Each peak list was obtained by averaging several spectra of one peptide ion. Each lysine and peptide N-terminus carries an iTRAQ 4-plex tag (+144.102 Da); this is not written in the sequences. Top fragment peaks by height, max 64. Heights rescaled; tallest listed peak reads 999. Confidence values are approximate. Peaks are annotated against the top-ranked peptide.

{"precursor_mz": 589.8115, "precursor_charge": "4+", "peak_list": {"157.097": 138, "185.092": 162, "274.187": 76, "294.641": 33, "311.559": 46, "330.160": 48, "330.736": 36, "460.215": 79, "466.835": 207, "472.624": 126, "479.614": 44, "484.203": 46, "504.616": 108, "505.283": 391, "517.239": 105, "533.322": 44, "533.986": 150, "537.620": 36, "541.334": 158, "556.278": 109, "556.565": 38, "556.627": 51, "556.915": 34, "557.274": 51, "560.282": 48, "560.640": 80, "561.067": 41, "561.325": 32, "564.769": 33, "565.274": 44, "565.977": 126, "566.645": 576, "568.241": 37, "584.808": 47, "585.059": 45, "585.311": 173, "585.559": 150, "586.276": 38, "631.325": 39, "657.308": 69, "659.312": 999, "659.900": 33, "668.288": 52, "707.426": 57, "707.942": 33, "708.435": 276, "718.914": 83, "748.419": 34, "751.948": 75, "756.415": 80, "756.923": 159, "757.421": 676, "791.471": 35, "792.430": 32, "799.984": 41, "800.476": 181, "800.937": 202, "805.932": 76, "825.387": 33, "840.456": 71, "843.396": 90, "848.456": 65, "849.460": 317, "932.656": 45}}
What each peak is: 659.312 b6+, 757.421 y9++, 566.645 y11+++, 505.283 y9+++, 849.460 y11++, 708.435 y9-H3PO4++, 466.835 y4++, 800.937 y10++, 800.476 y11-H3PO4++, 585.311 p-H2O++++, 185.092 int. PS, 585.559 p-NH3++++, 157.097 int. PS-CO, 517.239 b4+, 843.396 b8+, 460.215 b3+, 274.187 y1-NH3+, 751.948 y10-H3PO4++, 840.456 y11-H2O++, 311.559 y4+++, 932.656 y4+, 631.325 a6+, 748.419 y9-H2O++, 659.900 y8-H3PO4++, 825.387 b8-H2O+, 792.430 y10-NH3++
Hits:
1. AEDGAAPSPSSET[+79.9663]PKKK | 45%
2. AEDGAAPSPSS[+79.9663]ETPKKK | 25%
3. AEDGAAPSPS[+79.9663]SETPKKK | 25%
Taxon: Mus musculus

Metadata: Organism of origin: Mus musculus. Spectra were acquired by HCD fragmentation.